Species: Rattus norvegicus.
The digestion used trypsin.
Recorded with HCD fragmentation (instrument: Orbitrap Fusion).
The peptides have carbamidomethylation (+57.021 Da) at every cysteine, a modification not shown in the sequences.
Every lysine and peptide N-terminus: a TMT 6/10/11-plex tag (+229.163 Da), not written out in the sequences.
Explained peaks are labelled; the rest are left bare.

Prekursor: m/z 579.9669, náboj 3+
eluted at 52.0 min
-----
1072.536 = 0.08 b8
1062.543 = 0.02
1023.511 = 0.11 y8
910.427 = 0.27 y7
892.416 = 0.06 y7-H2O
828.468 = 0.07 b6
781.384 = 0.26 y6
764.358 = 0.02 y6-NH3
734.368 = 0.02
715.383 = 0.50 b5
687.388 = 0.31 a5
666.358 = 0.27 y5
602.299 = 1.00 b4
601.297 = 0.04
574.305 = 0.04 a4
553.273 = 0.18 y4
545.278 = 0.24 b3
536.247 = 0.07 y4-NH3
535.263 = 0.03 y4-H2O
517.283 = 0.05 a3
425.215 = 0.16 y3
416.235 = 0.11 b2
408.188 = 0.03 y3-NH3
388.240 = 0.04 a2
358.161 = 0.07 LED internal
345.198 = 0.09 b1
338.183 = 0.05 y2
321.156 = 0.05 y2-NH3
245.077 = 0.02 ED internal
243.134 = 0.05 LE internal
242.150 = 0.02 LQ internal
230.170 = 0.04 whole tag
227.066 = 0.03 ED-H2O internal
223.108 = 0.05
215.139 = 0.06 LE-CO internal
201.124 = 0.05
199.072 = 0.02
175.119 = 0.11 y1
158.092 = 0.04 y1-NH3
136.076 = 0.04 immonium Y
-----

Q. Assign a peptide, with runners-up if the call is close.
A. DAEGILEDLQSYR
Confidence in the match: 0.99
Next best: none found

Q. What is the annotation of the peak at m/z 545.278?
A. The annotation at m/z 545.278 is b3, which stands for the first 3 residues (DAE), charge 1+.

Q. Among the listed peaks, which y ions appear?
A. y1, y2, y3, y4, y5, y6, y7 and y8.

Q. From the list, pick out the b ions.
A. b1, b2, b3, b4, b5, b6 and b8.